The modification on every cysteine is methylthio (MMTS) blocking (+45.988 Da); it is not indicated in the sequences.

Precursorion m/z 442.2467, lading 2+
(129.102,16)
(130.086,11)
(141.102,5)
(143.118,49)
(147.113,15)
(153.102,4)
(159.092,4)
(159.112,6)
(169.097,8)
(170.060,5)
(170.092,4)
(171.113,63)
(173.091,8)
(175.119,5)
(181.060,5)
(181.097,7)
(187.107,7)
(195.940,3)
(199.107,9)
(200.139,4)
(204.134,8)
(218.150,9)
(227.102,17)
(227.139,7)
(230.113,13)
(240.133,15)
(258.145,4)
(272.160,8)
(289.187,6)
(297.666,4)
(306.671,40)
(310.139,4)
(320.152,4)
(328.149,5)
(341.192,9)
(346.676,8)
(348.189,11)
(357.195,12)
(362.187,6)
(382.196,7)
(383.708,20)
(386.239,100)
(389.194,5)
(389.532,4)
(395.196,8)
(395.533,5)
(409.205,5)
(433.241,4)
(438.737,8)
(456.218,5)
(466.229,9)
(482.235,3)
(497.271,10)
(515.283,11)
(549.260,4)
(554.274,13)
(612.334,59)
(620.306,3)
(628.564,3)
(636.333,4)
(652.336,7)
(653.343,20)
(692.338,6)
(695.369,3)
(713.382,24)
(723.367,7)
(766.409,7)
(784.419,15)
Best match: VATPEPAAK (confidence 99%)
Molecular formula: C39H66N10O13
Calculated monoisotopic mass: 882.4811 Da
Bond coverage: 8 of 8
Source protein: Uncharacterized protein (AXG93_4486s1110, A0A176W938)
Measured neutral mass: 882.479 Da
Cleavage: one end was not made by the enzyme
Labelled peaks: 386.239 y(4) | 171.113 b(2) | 612.334 y(6) | 143.118 a(2) | 306.671 y(6)(2+) | 713.382 y(7) | 383.708 y(8)-18(2+) | 227.102 int(PE) | 129.102 y(1)-18 | 240.133 int(PAA) | 147.113 y(1) | 784.419 y(8) | 357.195 y(7)(2+) | 130.086 y(1)-17 | 515.283 y(5) | 348.189 y(7)-18(2+) | 497.271 y(5)-18 | 218.150 y(2) | 199.107 int(TP) | 466.229 int(PEPAA) | 169.097 int(PA) | 272.160 b(3) | 173.091 int(AT) | 766.409 y(8)-18 | 181.097 int(TP-18) | 289.187 y(3) | 141.102 int(PA-28) | 328.149 int(TPE) | 258.145 y(5)(2+) | 153.102 b(2)-18 | 433.241 p-18(2+) | 297.666 y(6)-18(2+) | 200.139 y(2)-18 | 310.139 int(TPE-18) | 695.369 y(7)-18

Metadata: The sample under study is from Marchantia polymorpha. Digestion enzyme: trypsin. Run on Orbitrap Exploris 480, fragmented with HCD.